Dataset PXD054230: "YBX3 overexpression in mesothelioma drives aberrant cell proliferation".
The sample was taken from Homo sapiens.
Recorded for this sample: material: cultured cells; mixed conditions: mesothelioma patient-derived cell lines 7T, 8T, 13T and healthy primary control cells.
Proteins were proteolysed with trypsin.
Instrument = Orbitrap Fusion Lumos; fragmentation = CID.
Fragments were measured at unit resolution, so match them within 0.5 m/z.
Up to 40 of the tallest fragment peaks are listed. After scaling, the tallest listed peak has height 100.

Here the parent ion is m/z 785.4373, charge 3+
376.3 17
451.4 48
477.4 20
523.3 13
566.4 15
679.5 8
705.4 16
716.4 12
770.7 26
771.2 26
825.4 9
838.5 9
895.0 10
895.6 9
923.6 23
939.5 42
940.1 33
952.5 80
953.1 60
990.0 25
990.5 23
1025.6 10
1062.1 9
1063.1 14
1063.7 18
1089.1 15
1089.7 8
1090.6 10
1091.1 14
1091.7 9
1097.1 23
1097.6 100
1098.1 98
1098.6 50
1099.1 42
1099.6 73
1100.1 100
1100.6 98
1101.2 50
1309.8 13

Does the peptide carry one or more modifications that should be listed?
Yep: a TMTpro tag on the N-terminus and a TMTpro tag on K16.

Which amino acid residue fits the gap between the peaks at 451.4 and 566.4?
The match is aspartate (D): gap 115.0, residue mass 115.0.

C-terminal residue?
That is lysine (K).

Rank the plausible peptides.
(+304.21)-ATPMPSRPSTTPFIDK(+304.21) (prob. 99%)

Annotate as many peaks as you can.
| m/z | ion |
|---|---|
| 952.5 | b15^2 |
| 451.4 | y1 |
| 939.5 | y14^2 |
| 990.0 | y15^2 |
| 923.6 | y5 |
| 477.4 | b2 |
| 376.3 | b1 |
| 705.4 | b4 |
| 566.4 | y2 |
| 1309.8 | y9 |
| 523.3 | b7^2 |
| 716.4 | b11^2 |
| 895.0 | b14^2 |
| 838.5 | b13^2 |
| 825.4 | y12^2 |
| 679.5 | y3 |